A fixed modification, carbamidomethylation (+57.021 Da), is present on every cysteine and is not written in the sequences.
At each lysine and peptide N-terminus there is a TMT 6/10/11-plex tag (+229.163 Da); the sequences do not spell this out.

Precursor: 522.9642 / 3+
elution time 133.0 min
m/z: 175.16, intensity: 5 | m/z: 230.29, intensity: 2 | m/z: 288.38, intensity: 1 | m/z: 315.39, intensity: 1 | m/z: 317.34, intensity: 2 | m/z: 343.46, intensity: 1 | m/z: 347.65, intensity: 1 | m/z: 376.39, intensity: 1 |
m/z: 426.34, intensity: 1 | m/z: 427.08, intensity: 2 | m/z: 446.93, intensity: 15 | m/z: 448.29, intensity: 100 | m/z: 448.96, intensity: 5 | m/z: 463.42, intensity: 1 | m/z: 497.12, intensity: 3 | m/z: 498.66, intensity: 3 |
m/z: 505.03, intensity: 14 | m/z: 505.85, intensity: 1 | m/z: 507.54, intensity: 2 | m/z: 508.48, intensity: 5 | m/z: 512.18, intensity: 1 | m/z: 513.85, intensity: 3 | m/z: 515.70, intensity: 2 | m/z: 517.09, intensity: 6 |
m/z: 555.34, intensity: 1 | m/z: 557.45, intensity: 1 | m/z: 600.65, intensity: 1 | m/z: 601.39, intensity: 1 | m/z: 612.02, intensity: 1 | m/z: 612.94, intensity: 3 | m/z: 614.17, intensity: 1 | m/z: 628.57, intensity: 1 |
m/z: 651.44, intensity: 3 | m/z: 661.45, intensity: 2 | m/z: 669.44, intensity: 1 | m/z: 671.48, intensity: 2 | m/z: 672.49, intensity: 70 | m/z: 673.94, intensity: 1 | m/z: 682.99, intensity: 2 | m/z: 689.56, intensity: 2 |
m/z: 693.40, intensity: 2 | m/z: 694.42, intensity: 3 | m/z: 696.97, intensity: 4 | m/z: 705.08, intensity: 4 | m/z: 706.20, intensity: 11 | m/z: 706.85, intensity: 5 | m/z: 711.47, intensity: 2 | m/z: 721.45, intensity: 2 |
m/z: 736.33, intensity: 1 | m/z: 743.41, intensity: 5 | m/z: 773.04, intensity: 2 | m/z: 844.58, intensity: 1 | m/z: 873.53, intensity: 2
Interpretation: none found

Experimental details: This sample is of Mus musculus origin. Proteins were cut into peptides with trypsin. Acquisition: CID on Orbitrap Fusion. Fragment m/z values are accurate only to about 0.5.